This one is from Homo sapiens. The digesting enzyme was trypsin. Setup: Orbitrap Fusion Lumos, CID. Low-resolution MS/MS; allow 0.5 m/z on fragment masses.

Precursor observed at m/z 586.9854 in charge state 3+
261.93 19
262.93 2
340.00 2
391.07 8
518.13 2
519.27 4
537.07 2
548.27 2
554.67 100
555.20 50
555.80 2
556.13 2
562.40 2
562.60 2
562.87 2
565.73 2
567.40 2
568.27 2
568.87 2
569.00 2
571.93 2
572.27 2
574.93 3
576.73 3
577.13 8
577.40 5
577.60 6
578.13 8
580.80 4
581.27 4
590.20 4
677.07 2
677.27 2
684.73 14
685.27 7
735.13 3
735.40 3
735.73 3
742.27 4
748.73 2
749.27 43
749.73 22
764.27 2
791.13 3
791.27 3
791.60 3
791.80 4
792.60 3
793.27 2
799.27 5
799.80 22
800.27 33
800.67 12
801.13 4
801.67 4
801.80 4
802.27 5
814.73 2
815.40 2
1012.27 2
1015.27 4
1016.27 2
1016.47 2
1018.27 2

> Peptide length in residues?
A total of 13 residues.

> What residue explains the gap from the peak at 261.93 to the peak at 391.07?
The residue matching the gap of 129.14 is glutamate (E), residue mass 129.04.

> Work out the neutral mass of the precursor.
In daltons, 1757.934, from (m/z − 1.00728) × 3.

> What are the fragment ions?
y2 +SR at 261.93, y3 +E at 391.07, y12++ at 677.27, b2 +(tmtpro)-TI at 519.27, b3 +A at 590.20, b10++ at 684.73, b11++ +E at 749.27

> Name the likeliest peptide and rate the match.
(tmtpro)-TIAPQNAPRDESR - 98%

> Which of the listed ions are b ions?
b2, b3, b10 and b11.

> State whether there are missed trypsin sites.
1 missed, following R9.

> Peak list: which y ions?
y2, y3 and y12.